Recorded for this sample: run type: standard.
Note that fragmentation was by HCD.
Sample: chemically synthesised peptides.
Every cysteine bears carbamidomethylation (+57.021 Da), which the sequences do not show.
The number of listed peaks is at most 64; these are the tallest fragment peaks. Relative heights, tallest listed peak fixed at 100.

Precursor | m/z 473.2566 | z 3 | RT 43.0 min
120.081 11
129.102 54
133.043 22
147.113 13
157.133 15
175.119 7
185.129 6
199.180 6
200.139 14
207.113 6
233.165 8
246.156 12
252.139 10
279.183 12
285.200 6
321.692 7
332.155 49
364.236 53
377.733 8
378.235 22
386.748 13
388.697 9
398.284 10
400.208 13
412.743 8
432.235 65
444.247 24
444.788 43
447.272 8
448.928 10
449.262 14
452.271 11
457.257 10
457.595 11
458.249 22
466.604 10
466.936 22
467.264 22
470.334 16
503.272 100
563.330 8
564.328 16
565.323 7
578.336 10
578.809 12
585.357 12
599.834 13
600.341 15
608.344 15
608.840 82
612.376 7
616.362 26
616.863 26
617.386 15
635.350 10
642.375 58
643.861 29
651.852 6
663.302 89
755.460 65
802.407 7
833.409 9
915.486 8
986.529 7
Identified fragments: 133.04 (immonium C(cam)), 175.12 (y1+), 246.16 (y2+), 252.14 (y4++), 321.69 (b6++), 332.16 (y5++), 378.24 (b7++), 388.70 (y6++), 432.24 (y3+), 458.25 (b8++), 503.27 (y4+), 585.36 (b5+), 599.83 (y10-NH3++), 608.34 (y10++), 635.35 (y11-NH3++), 642.38 (b6+), 643.86 (y11++), 663.30 (y5+), 755.46 (b7+), 833.41 (y7+), 915.49 (b8+), 986.53 (b9+)
First choice: MARLLGLCAWAR
Conf.: near certain
Modifications: only the fixed ones
Formula: C62H104N20O14S2
Calculated monoisotopic mass: 1416.7482 Da
Matched intensity: 48%